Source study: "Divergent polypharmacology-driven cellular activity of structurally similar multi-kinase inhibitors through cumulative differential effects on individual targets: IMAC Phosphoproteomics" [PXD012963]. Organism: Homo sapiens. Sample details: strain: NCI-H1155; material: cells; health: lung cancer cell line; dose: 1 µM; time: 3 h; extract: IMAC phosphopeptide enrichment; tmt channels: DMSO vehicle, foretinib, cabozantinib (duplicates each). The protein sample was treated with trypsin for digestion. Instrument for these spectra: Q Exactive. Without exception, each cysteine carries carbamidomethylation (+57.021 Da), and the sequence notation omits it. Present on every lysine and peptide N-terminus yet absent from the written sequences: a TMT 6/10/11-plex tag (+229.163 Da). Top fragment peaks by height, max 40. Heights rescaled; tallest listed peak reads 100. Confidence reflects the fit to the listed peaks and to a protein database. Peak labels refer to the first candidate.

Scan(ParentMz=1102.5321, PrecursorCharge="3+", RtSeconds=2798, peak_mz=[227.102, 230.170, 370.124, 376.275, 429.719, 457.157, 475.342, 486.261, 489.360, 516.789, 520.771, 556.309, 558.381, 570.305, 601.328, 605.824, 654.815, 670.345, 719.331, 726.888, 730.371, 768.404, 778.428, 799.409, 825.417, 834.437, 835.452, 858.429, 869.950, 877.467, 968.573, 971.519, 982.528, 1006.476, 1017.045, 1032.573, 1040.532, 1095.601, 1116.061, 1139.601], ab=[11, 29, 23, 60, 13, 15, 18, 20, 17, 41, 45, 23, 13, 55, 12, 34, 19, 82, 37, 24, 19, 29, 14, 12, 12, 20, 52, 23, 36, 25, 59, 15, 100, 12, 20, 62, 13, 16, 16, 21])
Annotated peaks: 227.102: EP internal; 230.170: cleaved tag; 376.275: y1; 429.719: b5++; 475.342: y2; 486.261: b6++; 516.789: y7++; 520.771: b7-H3PO4++; 558.381: y3-CH4SO; 570.305: b8-H3PO4++; 601.328: b3; 605.824: b9-H3PO4++; 654.815: b9++; 670.345: b10-H3PO4++; 719.331: b10++; 726.888: b11-H3PO4++; 730.371: b4; 834.437: b13-H3PO4++; 858.429: b5; 869.950: b14-H3PO4++; 968.573: y7-CH4SO; 971.519: b6; 1032.573: y7; 1040.532: b7-H3PO4; 1139.601: b8-H3PO4
Putative IDs: {"AYHEQLS(+79.97)VAEITNACFEPANQM(+15.99)VK via the M+1 peak": 0.99}
Formula: C135[13C]8H225N34[15N]2O47PS2
Monoisotopic mass: 3303.5711 Da
Backbone bonds with an ion: 9 of 23
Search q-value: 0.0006
Precursor neutral mass: 3304.574 Da (M+1 peak)
Order not shown by the fragments: A1-H3, S7-A9, I11-E17, P18-M22